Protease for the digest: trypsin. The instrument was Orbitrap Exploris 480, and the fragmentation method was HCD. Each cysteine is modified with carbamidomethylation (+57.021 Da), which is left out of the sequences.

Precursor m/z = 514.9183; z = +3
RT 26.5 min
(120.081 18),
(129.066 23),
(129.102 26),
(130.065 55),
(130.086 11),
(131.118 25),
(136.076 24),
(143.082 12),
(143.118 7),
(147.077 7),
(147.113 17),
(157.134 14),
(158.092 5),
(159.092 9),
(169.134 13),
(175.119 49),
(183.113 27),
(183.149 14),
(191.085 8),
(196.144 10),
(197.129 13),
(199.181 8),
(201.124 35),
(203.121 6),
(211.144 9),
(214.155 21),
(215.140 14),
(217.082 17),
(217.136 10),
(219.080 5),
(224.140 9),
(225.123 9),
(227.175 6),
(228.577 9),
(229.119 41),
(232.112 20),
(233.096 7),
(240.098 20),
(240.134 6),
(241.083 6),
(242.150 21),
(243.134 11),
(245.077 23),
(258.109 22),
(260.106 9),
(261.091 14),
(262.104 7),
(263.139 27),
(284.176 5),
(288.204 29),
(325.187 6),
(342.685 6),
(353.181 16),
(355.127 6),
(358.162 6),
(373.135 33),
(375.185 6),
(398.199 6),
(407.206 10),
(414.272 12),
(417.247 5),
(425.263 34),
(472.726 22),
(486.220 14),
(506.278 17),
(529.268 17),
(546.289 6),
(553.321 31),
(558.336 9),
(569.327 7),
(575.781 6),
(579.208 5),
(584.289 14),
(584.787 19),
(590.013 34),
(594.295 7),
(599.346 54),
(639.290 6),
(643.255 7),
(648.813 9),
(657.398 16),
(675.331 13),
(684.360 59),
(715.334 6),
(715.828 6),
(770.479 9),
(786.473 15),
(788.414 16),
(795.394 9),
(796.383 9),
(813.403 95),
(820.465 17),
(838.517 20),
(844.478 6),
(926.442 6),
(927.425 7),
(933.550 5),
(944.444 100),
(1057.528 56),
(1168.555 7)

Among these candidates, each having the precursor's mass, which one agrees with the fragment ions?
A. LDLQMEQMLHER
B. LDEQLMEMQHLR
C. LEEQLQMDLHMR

Answer: B

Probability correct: 99%
Ions assigned: y1 at 175.119, y2 at 288.204, y3 at 425.263, y4 at 553.321, y5 at 684.360, y5++ at 342.685, y6 at 813.403, y6++ at 407.206, y7 at 944.444, y7++ at 472.726, y8 at 1057.528, y8++ at 529.268, y11++ at 715.334, b2 at 229.119, b3 at 358.162, b4 at 486.220, y1-NH3 at 158.092, y6-H2O at 795.394, y6-NH3 at 796.383, y6-H2O++ at 398.199, y7-H2O at 926.442, y7-NH3 at 927.425, y9-NH3 at 1168.555, y9-H2O++ at 584.289, y9-NH3++ at 584.787, y10-H2O++ at 648.813, a2 at 201.124, internal QL-CO at 214.155, internal DE-CO at 217.082, internal MQ-CO at 232.112, internal ME-CO at 233.096, internal EQ-H2O at 240.098, internal QL at 242.150, internal DE at 245.077, internal EQ at 258.109, internal MQ at 260.106, internal ME at 261.091, internal DEQ-H2O at 355.127, internal DEQ at 373.135